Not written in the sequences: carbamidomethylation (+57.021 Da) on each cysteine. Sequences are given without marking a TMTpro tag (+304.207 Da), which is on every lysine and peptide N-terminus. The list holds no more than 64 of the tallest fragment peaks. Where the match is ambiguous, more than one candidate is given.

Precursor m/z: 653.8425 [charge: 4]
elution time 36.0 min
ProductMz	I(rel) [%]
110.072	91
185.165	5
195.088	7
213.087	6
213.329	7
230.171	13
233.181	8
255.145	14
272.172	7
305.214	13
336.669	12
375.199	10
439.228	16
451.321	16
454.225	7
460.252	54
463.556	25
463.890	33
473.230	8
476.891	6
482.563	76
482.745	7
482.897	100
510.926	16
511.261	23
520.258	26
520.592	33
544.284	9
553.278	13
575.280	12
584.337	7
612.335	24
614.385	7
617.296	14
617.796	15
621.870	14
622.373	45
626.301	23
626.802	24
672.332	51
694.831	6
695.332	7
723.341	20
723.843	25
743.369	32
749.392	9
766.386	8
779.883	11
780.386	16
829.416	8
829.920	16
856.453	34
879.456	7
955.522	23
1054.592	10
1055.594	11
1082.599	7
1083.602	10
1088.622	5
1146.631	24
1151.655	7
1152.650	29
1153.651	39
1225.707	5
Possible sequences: {"SGYHQSASEHGLVVIAPDTSPR": 0.99}
Calculated mass: 2611.3315 Da
Share of listed intensity explained: 74%
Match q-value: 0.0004
Taxon: Homo sapiens
Measured neutral mass: 2611.341 Da
Stretches of unproven order: S1-Y3, A7-E9, T19-S20, P21-R22
Peaks accounted for: b11+++ isotope 482.90 | Imm-H 110.07 | b11+++ 482.56 | y4 460.25 | y6 672.33 | y8 856.45 | b10+++ isotope 463.89 | b12+++ isotope 520.59 | y7 743.37 | b12+++ 520.26 | b10+++ 463.56 | b11++ isotope 723.84 | b9++ isotope 626.80 | b3 612.34 | y9 955.52 | b9++ 626.30 | b11++ 723.34 | b12++ isotope 780.39 | b5++ 439.23 | b13++ isotope 829.92 | b9-H2O++ isotope 617.80 | y2-NH3 255.15 | b9-H2O++ 617.30 | tag ion 305.21 | b13+++ 553.28 | y6++ 336.67 | y5 575.28 | b12++ 779.88 | y10 isotope 1055.59 | y10 1054.59 | b4++ 375.20 | b4 749.39 | b13++ 829.42 | b6++ 482.75 | y2 272.17 | int HG 195.09 | b10++ isotope 695.33 | y11++ 584.34 | b10++ 694.83 | int PD 213.09

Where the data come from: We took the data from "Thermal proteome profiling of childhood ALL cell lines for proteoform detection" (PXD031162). Sample source (organism): Homo sapiens. Thermal proteome profiling of 20 childhood B cell precursor acute lymphoblastic leukemia cell lines was used to detect functional proteoform groups from peptide melting curves and to link proteoform thermal stability to drug sensitivity. Each TMTpro 16-plex set combines eight heating temperatures (41–63 °C) of two cell lines and was deeply fractionated by HiRIEF before LC-MS/MS. Sample details: material: cells; health: childhood B cell precursor acute lymphoblastic leukemia; extract: soluble protein after heat treatment; fraction: 55. The peptides result from digestion with trypsin. Peptides were fragmented with HCD and the spectra were recorded on Q Exactive HF.